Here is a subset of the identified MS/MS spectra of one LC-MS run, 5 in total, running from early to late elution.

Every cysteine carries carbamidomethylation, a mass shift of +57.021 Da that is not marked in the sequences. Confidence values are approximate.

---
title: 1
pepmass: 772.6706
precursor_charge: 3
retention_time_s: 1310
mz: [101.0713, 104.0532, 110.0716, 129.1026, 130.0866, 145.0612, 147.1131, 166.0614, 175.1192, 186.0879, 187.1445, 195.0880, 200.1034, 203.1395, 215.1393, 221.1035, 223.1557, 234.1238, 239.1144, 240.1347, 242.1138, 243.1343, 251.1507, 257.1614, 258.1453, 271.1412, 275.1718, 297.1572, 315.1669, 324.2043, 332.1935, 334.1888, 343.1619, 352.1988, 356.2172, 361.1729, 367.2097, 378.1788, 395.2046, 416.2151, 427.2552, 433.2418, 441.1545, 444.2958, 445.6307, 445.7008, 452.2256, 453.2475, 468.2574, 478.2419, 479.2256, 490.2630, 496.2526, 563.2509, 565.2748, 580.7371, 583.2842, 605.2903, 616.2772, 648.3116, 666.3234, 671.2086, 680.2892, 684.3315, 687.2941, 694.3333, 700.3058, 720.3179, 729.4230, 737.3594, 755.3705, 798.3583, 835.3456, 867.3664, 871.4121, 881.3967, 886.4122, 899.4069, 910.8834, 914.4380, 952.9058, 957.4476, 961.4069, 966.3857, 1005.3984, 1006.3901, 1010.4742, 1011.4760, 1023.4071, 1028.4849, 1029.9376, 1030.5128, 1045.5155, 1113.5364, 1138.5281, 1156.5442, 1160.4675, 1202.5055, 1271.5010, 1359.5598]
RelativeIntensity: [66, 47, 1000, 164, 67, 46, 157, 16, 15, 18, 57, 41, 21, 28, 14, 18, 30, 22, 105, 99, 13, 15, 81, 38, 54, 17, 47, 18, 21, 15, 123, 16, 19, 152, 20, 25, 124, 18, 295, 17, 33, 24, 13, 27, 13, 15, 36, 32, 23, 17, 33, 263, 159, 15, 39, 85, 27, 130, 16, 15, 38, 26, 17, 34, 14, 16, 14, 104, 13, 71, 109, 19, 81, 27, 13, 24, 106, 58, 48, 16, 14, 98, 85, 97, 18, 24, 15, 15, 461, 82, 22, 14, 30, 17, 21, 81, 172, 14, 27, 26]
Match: [+43.0058]-TLHTSTAMAAQHGMDDDGTGQK (confidence 99%)
Molecular formula: C91H146N30O37S2
Bond coverage: 21 of 21
Explained peaks: {"immonium Q": 101.0713, "immonium M": 104.0532, "immonium H": 110.0716, "y1-18": 129.1026, "y1-17": 130.0866, "b1": 145.0612, "y1": 147.1131, "int. GQ": 186.0879, "int. HG": 195.0880, "int. AQ": 200.1034, "int. HT-18": 221.1035, "int. LH-28": 223.1557, "int. HT": 239.1144, "b2-18": 240.1347, "int. LH": 251.1507, "y2-18": 257.1614, "b2": 258.1453, "int. AAQ": 271.1412, "y2": 275.1718, "y3-17": 315.1669, "y3": 332.1935, "int. LHT-18": 334.1888, "int. LHT": 352.1988, "int. TSTA": 361.1729, "a3": 367.2097, "b3": 395.2046, "y4-17": 416.2151, "y4": 433.2418, "int. HGMD": 441.1545, "a4": 468.2574, "b4-18": 478.2419, "b9(2+)": 479.2256, "y5": 490.2630, "b4": 496.2526, "b5-18": 565.2748, "y11(2+)": 580.7371, "b5": 583.2842, "y6": 605.2903, "b6-18": 666.3234, "y13(2+)": 680.2892, "b6": 684.3315, "y7": 720.3179, "b7-18": 737.3594, "b7": 755.3705, "y8": 835.3456, "y17(2+)": 867.3664, "b8": 886.4122, "y18(2+)": 910.8834, "b9": 957.4476, "y19(2+)": 961.4069, "y9": 966.3857, "y10-18": 1005.3984, "b10-18": 1010.4742, "b10-18 isotope": 1011.4760, "y10": 1023.4071, "b10": 1028.4849, "y20(2+)": 1029.9376, "b11-18": 1138.5281, "b11": 1156.5442, "y11": 1160.4675, "y12-17": 1271.5010, "y13": 1359.5598}

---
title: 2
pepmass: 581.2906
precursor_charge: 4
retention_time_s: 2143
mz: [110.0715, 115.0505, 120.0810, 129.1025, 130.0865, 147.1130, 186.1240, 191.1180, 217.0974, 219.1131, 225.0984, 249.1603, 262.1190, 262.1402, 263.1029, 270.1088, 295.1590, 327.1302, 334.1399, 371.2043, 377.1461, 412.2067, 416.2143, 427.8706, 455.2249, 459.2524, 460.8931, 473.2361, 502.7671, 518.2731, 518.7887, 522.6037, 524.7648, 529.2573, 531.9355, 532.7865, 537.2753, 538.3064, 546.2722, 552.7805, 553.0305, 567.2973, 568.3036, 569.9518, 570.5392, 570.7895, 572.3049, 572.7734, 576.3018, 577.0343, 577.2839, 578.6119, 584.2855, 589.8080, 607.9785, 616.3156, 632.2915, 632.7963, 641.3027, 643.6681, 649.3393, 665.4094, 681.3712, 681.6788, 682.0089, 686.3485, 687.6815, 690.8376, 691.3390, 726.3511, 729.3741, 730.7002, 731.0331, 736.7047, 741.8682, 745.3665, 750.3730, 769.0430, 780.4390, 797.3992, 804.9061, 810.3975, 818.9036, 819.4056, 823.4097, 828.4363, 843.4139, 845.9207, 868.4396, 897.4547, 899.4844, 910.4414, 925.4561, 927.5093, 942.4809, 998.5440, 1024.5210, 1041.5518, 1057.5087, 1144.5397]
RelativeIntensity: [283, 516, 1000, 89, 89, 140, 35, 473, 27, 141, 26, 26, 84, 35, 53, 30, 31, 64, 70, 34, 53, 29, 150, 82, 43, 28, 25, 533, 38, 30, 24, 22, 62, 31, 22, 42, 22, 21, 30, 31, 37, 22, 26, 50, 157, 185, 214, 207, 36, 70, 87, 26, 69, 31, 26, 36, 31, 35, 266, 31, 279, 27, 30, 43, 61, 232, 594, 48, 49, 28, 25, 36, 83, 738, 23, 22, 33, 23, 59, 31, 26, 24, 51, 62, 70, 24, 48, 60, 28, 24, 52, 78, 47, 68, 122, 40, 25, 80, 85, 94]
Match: [+43.0058]-AFDVRPGGVVHSFSHNVGPGDK (confidence 99%)
Molecular formula: C102H152N32O31
Bond coverage: 19 of 21
Explained peaks: {"immonium H": 110.0715, "b1": 115.0505, "immonium F": 120.0810, "y1-18": 129.1025, "y1-17": 130.0865, "y1": 147.1130, "int. HS": 225.0984, "b2": 262.1190, "y2": 262.1402, "int. FD": 263.1029, "int. PGD": 270.1088, "int. GPGD": 327.1302, "int. DVR": 371.2043, "b3": 377.1461, "y8(2+)": 412.2067, "y4": 416.2143, "y12(3+)": 427.8706, "y5-18": 455.2249, "y13(3+)": 460.8931, "y5": 473.2361, "int. FDVR": 518.2731, "y10(2+)": 529.2573, "y16(3+)": 531.9355, "b15(3+)": 546.2722, "y21(4+)": 552.7805, "y21(4+) isotope": 553.0305, "y6": 572.3049, "y11(2+)": 572.7734, "prec-17(4+)": 577.0343, "prec-17(4+) isotope": 577.2839, "b16(3+)": 584.2855, "b11(2+)": 589.8080, "y18(3+)": 616.3156, "y12-18(2+)": 632.2915, "y12-17(2+)": 632.7963, "y12(2+)": 641.3027, "y19(3+)": 649.3393, "y7": 686.3485, "y13(2+)": 690.8376, "y13(2+) isotope": 691.3390, "b6": 729.3741, "y21(3+)": 736.7047, "b14-17(2+)": 741.8682, "b14(2+)": 750.3730, "y16(2+)": 797.3992, "b15-17(2+)": 810.3975, "b15(2+)": 818.9036, "b15(2+) isotope": 819.4056, "y8": 823.4097, "b8": 843.4139, "y17(2+)": 845.9207, "y9": 910.4414, "b17(2+)": 925.4561, "b9": 942.4809, "b10-17": 1024.5210, "b10": 1041.5518, "y10": 1057.5087, "y11": 1144.5397}

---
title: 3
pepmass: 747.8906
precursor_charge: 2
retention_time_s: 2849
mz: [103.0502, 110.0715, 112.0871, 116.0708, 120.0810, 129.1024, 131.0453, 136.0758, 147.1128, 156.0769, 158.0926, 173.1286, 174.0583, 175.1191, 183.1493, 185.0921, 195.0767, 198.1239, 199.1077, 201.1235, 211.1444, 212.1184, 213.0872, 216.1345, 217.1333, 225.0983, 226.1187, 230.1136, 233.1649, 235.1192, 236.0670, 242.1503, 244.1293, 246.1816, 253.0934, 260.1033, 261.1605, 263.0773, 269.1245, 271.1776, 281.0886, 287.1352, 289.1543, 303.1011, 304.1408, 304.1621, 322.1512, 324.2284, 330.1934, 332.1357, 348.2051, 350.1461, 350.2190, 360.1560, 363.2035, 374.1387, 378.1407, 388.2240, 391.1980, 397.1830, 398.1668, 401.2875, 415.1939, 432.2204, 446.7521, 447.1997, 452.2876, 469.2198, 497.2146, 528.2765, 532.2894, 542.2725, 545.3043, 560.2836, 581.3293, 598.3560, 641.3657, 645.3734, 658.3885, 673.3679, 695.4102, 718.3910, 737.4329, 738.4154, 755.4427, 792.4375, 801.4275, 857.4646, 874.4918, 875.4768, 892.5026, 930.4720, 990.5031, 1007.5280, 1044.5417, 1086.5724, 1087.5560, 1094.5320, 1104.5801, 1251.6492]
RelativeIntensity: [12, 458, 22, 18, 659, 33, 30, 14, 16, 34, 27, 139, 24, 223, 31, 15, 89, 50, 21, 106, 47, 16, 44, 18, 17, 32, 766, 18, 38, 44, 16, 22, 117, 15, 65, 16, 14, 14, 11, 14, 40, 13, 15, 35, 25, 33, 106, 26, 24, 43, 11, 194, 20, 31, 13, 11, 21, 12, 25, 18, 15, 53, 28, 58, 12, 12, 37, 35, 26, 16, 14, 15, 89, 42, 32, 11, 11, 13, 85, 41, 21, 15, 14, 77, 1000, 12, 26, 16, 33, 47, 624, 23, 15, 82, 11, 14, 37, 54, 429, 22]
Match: [+43.0058]-SLFPDHPLLQER (confidence 99%)
Molecular formula: C67H103N19O20
Bond coverage: 11 of 11
Explained peaks: {"a1": 103.0502, "immonium H": 110.0715, "immonium R-17": 112.0871, "immonium F": 120.0810, "b1": 131.0453, "y1-17": 158.0926, "y1": 175.1191, "int. PL-28": 183.1493, "int. PD-28": 185.0921, "int. PL": 211.1444, "int. PD": 213.0872, "a2": 216.1345, "int. DH-28": 225.0983, "b2-18": 226.1187, "int. LF-28": 233.1649, "int. HP": 235.1192, "int. LQ": 242.1503, "b2": 244.1293, "int. DH": 253.0934, "int. LF": 261.1605, "y2-17": 287.1352, "y2": 304.1621, "int. PLL": 324.2284, "int. HPL": 348.2051, "int. PDH": 350.1461, "int. FPD": 360.1560, "a3": 363.2035, "b3": 391.1980, "y3-17": 415.1939, "y3": 432.2204, "y7(2+)": 446.7521, "int. PDHP": 447.1997, "int. PLLQ": 452.2876, "int. FPDH": 497.2146, "y4-17": 528.2765, "y4": 545.3043, "int. PDHPL": 560.2836, "int. PLLQE": 581.3293, "y5-17": 641.3657, "y5": 658.3885, "int. PDHPLL": 673.3679, "y6-18": 737.4329, "y6-17": 738.4154, "y6": 755.4427, "y7-18": 874.4918, "y7-17": 875.4768, "y7": 892.5026, "y8-17": 990.5031, "y8": 1007.5280, "y9-18": 1086.5724, "y9-17": 1087.5560, "y9": 1104.5801, "y10": 1251.6492}

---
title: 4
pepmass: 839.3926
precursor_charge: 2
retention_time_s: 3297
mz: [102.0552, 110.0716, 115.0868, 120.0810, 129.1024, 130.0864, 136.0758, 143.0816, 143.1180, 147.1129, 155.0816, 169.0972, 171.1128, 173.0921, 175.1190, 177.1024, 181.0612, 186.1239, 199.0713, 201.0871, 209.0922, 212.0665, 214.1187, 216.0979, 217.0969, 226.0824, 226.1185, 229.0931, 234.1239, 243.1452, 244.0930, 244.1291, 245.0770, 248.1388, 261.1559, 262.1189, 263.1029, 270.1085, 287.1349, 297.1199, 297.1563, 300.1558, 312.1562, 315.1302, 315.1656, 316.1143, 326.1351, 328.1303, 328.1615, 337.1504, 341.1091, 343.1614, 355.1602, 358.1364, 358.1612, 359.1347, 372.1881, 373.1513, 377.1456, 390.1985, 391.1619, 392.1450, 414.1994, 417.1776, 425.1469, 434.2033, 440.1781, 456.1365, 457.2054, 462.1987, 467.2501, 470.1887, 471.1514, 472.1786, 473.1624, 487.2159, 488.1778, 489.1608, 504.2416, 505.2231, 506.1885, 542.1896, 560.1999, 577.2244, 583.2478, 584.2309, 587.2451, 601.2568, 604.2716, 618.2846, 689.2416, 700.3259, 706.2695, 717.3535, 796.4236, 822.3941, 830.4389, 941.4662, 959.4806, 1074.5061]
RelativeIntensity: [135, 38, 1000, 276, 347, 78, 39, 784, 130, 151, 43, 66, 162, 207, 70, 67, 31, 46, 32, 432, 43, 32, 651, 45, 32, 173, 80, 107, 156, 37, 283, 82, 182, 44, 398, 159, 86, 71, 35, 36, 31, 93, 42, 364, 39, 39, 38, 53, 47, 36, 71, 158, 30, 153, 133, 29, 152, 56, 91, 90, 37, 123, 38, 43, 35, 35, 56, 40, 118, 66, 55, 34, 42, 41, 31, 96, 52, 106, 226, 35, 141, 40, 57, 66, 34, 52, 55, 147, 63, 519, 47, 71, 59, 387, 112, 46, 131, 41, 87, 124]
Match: [+43.0058]-VAENFDEIVNNENK (confidence 99%)
Molecular formula: C70H108N20O28
Bond coverage: 13 of 13
Explained peaks: {"immonium E": 102.0552, "a1": 115.0868, "immonium F": 120.0810, "y1-18": 129.1024, "y1-17": 130.0864, "b1": 143.0816, "y1": 147.1129, "int. AE-28": 173.0921, "a2": 186.1239, "int. AE": 201.0871, "b2": 214.1187, "int. EN-28": 216.0979, "int. EN-18": 226.0824, "int. NN": 229.0931, "int. NF-28": 234.1239, "y2-18": 243.1452, "int. EN": 244.0930, "y2-17": 244.1291, "int. DE": 245.0770, "y2": 261.1559, "int. NF": 262.1189, "int. FD": 263.1029, "int. AEN-18": 297.1199, "int. AEN": 315.1302, "a3": 315.1656, "int. VNN": 328.1615, "b3": 343.1614, "int. NNE": 358.1364, "int. DEI": 358.1612, "y3-18": 372.1881, "int. ENF-18": 373.1513, "int. NFD": 377.1456, "y3": 390.1985, "int. ENF": 391.1619, "int. FDE": 392.1450, "b4-17": 440.1781, "b4": 457.2054, "int. AENF": 462.1987, "int. NNEN": 472.1786, "y4-17": 487.2159, "y4": 504.2416, "int. ENFD": 506.1885, "b5-17": 587.2451, "y5-17": 601.2568, "b5": 604.2716, "y5": 618.2846, "y6-17": 700.3259, "y6": 717.3535, "y7": 830.4389, "y8-18": 941.4662, "y8": 959.4806, "y9": 1074.5061}

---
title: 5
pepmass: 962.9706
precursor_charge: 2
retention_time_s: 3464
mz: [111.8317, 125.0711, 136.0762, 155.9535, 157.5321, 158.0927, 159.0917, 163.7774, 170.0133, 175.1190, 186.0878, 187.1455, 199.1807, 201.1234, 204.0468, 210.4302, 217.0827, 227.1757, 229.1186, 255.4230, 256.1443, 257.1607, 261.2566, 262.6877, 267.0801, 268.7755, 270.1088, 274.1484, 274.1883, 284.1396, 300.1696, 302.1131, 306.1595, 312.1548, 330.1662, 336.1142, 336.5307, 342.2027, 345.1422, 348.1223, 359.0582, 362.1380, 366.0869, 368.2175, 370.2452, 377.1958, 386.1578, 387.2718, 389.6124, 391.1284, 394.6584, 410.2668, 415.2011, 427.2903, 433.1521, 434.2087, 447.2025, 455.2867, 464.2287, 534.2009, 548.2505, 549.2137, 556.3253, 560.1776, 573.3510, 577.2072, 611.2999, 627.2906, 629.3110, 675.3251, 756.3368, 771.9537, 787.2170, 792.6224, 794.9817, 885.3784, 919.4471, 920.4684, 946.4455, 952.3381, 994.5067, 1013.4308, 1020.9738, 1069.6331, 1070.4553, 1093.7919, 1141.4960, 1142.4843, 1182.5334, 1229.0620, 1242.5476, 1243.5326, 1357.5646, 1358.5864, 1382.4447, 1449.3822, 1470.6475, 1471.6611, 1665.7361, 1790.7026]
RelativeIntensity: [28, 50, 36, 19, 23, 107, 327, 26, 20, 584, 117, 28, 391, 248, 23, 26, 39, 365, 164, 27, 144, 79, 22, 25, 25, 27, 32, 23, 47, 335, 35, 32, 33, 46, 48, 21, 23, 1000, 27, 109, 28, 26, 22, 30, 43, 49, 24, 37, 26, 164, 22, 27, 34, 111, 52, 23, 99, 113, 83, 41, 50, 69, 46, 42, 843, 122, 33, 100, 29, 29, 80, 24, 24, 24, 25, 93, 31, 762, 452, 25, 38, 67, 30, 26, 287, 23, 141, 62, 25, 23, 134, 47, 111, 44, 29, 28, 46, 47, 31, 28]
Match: LLDILDTAGQEEYSAMR (confidence 99%)
Molecular formula: C82H133N21O30S
Bond coverage: 15 of 16
Explained peaks: {"immonium Y": 136.0762, "y1-17": 158.0927, "y1": 175.1190, "a2": 199.1807, "b2": 227.1757, "y2": 306.1595, "int. LDT-18": 312.1548, "int. LDT": 330.1662, "b3": 342.2027, "int. DTAG": 345.1422, "y3": 377.1958, "a4": 427.2903, "y4-17": 447.2025, "b4": 455.2867, "y4": 464.2287, "y5": 627.2906, "y6": 756.3368, "y7": 885.3784, "y8": 1013.4308, "y9": 1070.4553, "y10": 1141.4960, "y11": 1242.5476, "y12": 1357.5646, "y13": 1470.6475, "y13 isotope": 1471.6611}

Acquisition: organism=Homo sapiens. Recorded for this sample: clinical group: histologically normal; time: adult; material: monocytes; extract: basic reversed-phase peptide fractionation; method: basic reversed-phase fractionation, LTQ Orbitrap Velos; fraction: 21. Precursor fragmentation: HCD.